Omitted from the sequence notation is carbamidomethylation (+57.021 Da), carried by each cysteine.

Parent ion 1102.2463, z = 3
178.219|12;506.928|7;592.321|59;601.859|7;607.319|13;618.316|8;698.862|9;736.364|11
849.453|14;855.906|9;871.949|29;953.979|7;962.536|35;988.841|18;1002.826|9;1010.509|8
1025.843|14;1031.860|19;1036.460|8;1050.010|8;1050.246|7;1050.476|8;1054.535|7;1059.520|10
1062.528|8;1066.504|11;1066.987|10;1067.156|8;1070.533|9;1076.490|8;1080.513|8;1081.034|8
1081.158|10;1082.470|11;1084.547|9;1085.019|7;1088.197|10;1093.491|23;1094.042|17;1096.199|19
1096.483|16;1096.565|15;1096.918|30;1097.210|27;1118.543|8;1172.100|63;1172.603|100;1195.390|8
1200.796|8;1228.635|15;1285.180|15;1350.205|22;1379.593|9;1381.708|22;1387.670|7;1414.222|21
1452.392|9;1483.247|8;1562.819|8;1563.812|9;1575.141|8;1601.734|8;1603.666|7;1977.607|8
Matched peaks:
ion	m/z
y11 2+	592.321
y16 2+	871.949
y19 2+	1059.520
y21 2+	1172.100
y22 2+	1228.635
y23 2+	1285.180
y25 2+	1414.222
y26 3+	988.841
b5	607.319
b6	736.364
b7	849.453
b8	962.536
b13	1562.819
b19-H2O 2+	1081.034
p-NH3 3+	1096.565
y21 2+ 13C	1172.603
b13 13C	1563.812
Best hit: VLQHEELLPKYPDFSIPDGSCPALGRPLR
Probability correct: 90%
Also possible: nothing close
Elemental formula: C149H234N40O43S; Monoisotopic mass: 3303.7074 Da; Mass error: +2.9 ppm; Share of listed intensity explained: 46%; Neutral mass: 3303.717 Da; Residues the ladder does not order: V1-Q3, P9-K10, Y11-D13, F14-D18, G19-R29

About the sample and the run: Sample details: run type: standard. Spectra were acquired by HCD fragmentation. These are synthetic peptides, not a digest.